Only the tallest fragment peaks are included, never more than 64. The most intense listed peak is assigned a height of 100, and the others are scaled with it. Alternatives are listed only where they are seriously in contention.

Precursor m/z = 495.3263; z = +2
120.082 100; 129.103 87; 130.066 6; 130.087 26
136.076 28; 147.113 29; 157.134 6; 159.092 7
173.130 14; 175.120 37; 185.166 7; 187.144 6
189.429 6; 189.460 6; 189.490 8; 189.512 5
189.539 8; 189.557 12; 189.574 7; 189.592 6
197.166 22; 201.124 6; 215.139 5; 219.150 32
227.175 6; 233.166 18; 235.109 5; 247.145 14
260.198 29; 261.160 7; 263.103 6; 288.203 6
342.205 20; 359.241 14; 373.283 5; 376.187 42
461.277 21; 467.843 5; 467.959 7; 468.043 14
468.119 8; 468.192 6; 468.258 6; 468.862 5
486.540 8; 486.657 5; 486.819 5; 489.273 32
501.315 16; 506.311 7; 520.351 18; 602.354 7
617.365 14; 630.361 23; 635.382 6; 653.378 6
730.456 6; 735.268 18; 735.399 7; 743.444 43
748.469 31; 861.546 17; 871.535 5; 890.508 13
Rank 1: KLLDFILK
Match probability: 90%
Runners-up: KLLDFLIK (5%)
Leucine and isoleucine cannot be told apart here.
Calculated mass: 988.6321 Da | Matched intensity: 46% | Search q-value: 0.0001 | Stretches of unproven order: none
Matched peaks (top candidate):
immonium F: 120.08
y1-H2O: 129.10
y1-NH3: 130.09
y1: 147.11
y2: 260.20
LLD internal: 342.21
y3: 373.28
LDF internal: 376.19
precursor-NH3++: 486.82
LLDF internal: 489.27
y4: 520.35
b5: 617.37
y5: 635.38
b6: 730.46
y6: 748.47
y7: 861.55

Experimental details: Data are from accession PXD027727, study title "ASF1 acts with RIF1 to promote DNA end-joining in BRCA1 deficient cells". The analysed material came from Homo sapiens. Experimental condition: strain: HEK293T; material: cells; genotype: SFB tag knock-in at endogenous RIF1 N-terminus; treatment: bait: SFB-RIF1; extract: chromatin fraction, tandem affinity purification. Proteins were proteolysed with trypsin. These are HCD spectra acquired on Q Exactive HF.